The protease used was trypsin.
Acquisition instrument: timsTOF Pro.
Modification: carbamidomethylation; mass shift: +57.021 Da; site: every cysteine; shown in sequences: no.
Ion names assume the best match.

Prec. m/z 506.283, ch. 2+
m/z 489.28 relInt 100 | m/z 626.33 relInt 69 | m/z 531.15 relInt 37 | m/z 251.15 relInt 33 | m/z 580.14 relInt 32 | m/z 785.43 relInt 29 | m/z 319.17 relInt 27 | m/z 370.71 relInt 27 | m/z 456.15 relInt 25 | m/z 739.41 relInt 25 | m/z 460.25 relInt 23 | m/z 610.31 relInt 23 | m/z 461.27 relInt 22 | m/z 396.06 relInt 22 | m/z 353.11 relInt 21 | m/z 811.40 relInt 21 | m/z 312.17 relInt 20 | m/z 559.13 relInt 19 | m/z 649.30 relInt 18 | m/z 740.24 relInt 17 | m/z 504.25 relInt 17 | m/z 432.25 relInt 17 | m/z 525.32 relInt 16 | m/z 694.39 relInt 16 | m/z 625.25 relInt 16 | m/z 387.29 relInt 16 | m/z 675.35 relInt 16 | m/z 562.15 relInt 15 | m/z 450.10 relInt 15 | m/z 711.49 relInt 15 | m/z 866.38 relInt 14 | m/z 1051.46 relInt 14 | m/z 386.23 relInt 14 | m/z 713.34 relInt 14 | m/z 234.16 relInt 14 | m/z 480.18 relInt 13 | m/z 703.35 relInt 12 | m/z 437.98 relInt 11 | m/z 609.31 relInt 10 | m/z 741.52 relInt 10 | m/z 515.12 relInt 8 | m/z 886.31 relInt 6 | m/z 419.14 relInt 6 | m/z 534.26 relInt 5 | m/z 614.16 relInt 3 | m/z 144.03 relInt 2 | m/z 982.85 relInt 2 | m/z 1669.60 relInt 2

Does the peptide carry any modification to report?
None.

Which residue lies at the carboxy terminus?
R (arginine).

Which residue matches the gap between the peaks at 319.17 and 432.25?
Delta = 113.08; match: leucine or isoleucine (L/I) (residue mass 113.08).

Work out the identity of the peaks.
319.17 y3 +SGR, 432.25 y4 +L, 489.28 y5 +G, 626.33 y6 +H, 739.41 y7 +L, 609.31 y6-17

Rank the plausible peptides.
SGKLHGLSGR
Posterior probability: 99%

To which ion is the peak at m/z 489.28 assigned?
What appears at m/z 489.28 is y5, namely the last 5 residues (GLSGR), charge 1+.

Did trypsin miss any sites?
Missed cleavage count: 1; located after K3.

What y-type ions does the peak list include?
y3, y4, y5, y6 and y7.

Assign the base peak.
For m/z 489.28, the assignment is y5: the last 5 residues (GLSGR), charge 1+.